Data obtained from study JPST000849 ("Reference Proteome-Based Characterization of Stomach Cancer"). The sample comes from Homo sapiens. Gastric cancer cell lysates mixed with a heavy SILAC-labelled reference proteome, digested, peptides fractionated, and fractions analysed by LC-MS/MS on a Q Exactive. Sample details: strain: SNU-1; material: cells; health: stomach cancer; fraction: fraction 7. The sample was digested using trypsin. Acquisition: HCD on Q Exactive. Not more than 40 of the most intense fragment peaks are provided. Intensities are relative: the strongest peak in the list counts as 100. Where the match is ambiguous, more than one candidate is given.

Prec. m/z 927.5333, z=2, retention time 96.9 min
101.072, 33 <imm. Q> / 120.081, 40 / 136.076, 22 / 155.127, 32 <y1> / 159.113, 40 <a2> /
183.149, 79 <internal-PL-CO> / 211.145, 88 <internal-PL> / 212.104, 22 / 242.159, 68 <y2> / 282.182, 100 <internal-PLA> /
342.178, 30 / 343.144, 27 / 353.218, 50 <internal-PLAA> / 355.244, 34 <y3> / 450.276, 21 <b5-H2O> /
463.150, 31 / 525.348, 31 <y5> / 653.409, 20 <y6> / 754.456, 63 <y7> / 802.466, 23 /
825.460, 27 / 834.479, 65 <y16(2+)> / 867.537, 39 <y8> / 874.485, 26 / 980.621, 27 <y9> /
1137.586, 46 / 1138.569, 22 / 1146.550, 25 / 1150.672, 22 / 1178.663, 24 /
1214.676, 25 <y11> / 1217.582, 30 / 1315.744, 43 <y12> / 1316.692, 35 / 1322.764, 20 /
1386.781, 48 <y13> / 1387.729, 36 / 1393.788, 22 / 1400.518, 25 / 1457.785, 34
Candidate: SVPLAATSM[Oxidation]LITQGLISK[Label:13C(6)15N(2)]
Probability correct: 0.99
Mods: oxidation on M9 and a heavy SILAC label on K18; Calculated mass: 1853.0423 Da; Precursor error: +5.2 ppm; Source protein: OCIA domain-containing protein 1 (OCIAD1, Q9NX40); Stretches of unproven order: S1-V2, P3-A5, S8-M9, G14-L15